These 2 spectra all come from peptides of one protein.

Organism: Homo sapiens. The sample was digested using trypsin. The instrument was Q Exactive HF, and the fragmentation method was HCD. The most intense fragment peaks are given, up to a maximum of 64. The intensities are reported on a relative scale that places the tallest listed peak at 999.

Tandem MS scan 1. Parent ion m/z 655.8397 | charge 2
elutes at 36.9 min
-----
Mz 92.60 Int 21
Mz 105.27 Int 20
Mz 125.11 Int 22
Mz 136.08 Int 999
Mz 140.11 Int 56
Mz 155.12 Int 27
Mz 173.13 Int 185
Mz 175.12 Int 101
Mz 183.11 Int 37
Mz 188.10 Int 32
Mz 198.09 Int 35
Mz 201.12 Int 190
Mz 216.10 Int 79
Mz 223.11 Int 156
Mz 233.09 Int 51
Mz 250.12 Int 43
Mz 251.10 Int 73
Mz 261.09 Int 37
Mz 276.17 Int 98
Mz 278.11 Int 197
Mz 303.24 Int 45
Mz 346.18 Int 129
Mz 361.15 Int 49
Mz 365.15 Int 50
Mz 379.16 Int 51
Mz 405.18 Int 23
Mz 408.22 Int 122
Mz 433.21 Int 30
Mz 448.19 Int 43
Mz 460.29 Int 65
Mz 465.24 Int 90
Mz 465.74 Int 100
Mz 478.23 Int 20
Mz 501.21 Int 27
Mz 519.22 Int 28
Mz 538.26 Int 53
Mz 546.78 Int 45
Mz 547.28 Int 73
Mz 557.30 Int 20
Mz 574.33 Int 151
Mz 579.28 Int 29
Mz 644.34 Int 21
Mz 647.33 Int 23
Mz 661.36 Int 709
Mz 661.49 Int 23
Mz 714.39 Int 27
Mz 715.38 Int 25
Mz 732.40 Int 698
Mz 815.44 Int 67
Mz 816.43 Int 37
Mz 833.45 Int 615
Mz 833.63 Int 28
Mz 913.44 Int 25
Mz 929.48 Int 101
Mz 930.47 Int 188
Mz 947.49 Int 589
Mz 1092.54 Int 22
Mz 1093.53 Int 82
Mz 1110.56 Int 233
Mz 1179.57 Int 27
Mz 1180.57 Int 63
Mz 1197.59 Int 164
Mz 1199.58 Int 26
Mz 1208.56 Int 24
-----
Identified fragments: 175.12 = y1+; 276.17 = y2+; 460.29 = y3+; 574.33 = y4+; 661.36 = y5+; 732.40 = y6+; 833.45 = y7+; 947.49 = y8+; 1110.56 = y9+; 1197.59 = y10+; 201.12 = b2+; 478.23 = b4+; 579.28 = b5+; 557.30 = y4-NH3+; 644.34 = y5-NH3+; 714.39 = y6-H2O+; 715.38 = y6-NH3+; 815.44 = y7-H2O+; 816.43 = y7-NH3+; 408.22 = y7-H2O++; 929.48 = y8-H2O+; 930.47 = y8-NH3+; 465.24 = y8-H2O++; 465.74 = y8-NH3++; 1092.54 = y9-H2O+; 1093.53 = y9-NH3+; 546.78 = y9-H2O++; 1179.57 = y10-H2O+; 1180.57 = y10-NH3+; 183.11 = b2-H2O+; 346.18 = b3-H2O+; 173.13 = a2+; 647.33 = precursor-NH3++; 188.10 = int. NT-CO; 198.09 = int. NT-H2O; 216.10 = int. NT; 223.11 = int. SY-CO; 233.09 = int. SY-H2O; 250.12 = int. YN-CO; 251.10 = int. SY; 278.11 = int. YN; 361.15 = int. YNT-H2O; 365.15 = int. SYN; 379.16 = int. YNT; 136.08 = imm(Y)
Sequence: LSYNTASNK[+56.0262]TR
How sure: 0.90
Other possibilities: -

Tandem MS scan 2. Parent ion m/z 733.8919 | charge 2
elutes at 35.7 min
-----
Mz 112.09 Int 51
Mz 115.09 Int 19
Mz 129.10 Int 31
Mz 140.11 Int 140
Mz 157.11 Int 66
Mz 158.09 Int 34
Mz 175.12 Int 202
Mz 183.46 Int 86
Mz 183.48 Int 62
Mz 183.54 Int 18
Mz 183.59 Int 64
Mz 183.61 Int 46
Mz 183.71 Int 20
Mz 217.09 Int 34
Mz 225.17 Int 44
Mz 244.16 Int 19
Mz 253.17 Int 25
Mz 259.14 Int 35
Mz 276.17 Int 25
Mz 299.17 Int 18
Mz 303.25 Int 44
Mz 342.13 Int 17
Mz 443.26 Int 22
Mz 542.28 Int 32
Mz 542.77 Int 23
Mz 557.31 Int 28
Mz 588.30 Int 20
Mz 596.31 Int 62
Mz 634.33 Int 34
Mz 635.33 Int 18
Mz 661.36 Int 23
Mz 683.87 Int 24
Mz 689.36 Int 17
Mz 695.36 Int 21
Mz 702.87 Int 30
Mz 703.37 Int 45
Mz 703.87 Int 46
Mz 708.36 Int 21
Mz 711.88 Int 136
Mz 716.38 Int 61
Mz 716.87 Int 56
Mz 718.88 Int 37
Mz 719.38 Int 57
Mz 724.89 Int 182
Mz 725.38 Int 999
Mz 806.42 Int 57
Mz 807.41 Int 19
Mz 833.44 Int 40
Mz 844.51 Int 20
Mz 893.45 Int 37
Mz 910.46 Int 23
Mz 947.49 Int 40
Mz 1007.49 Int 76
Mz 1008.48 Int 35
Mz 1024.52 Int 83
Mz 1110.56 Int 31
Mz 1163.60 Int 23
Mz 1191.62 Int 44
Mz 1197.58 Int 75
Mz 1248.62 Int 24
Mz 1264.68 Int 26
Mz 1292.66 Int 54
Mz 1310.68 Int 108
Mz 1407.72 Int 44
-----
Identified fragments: 175.12 = y1+; 276.17 = y2+; 661.36 = y5+; 833.44 = y7+; 947.49 = y8+; 1110.56 = y9+; 1197.58 = y10+; 1310.68 = y11+; 634.33 = b5+; 806.42 = b7+; 893.45 = b8+; 1007.49 = b9+; 1191.62 = b10+; 596.31 = b10++; 1292.66 = b11+; 157.11 = y1-H2O+; 158.09 = y1-NH3+; 259.14 = y2-NH3+; 443.26 = y3-NH3+; 557.31 = y4-NH3+; 253.17 = b2-NH3+; 724.89 = precursor-H2O++; 725.38 = precursor-NH3++; 299.17 = int. NK[+56.0262]; 112.09 = imm(R-NH3)
Sequence: RLSYNTASNK[+56.0262]TR
How sure: 0.90
Other possibilities: -

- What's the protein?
  Large ribosomal subunit protein eL34 (RPL34, P49207).

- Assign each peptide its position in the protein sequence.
  RLSYNTASNKTR (10-21), LSYNTASNKTR (11-21).

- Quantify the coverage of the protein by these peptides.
  A total of 12 of 117 residues (10%).